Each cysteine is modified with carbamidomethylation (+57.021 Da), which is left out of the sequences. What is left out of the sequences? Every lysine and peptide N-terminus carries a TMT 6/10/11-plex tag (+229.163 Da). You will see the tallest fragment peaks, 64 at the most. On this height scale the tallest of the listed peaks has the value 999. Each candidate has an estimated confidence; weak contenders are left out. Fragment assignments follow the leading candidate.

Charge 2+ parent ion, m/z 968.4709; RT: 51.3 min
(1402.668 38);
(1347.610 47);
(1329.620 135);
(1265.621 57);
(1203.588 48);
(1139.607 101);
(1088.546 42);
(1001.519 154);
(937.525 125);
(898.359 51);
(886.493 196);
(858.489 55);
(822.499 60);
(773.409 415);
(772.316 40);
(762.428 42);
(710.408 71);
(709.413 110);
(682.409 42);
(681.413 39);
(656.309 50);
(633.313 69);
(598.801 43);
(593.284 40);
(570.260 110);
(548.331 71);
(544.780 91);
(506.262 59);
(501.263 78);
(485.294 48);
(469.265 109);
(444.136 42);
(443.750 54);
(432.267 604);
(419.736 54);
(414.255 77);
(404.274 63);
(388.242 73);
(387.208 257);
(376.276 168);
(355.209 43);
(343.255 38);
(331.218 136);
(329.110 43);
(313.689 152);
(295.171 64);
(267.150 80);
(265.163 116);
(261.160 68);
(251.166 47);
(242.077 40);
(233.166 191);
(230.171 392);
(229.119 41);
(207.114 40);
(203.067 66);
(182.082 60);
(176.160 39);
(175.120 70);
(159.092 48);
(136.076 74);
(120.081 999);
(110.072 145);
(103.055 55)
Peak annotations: 182.082 y1+ +Y; 331.218 b1+ +T; 432.267 b2+ +T; 773.409 b5+ +PPM(ox); 886.493 b6+ +L; 1001.519 b7+ +D; 1088.546 b8+ +S; 1203.588 b9+ +D; 414.255 b2-H2O+; 709.413 b5-CH4SO+; 822.499 b6-CH4SO+; 937.525 b7-CH4SO+; 1329.620 b11-H2O+; 404.274 a2+; 203.067 int DS; 229.119 int LD; 233.166 int FL-CO; 261.160 int FL; 570.260 int PPM(ox)LD; 120.081 F immonium; 136.076 Y immonium; 230.171 whole tag
Interpretation: TTPPM(ox)LDSDGSFFLY
How sure: fair
Other contenders: TTPP(ox)MLDSDGSFFLY [speculative]; TTP(ox)PMLDSDGSFFLY [speculative]
The peaks do not settle the modification site.
Observed mass: 1934.927 Da

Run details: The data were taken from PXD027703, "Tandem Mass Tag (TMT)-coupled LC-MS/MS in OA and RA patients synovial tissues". The sample was obtained from Homo sapiens. The sample: run type: fraction series; material: synovial tissue; mixed groups: rheumatoid arthritis pools and osteoarthritis pools; extract: high pH reversed-phase peptide fraction. Enzyme: trypsin. The spectra come from Q Exactive, and fragmentation was by HCD.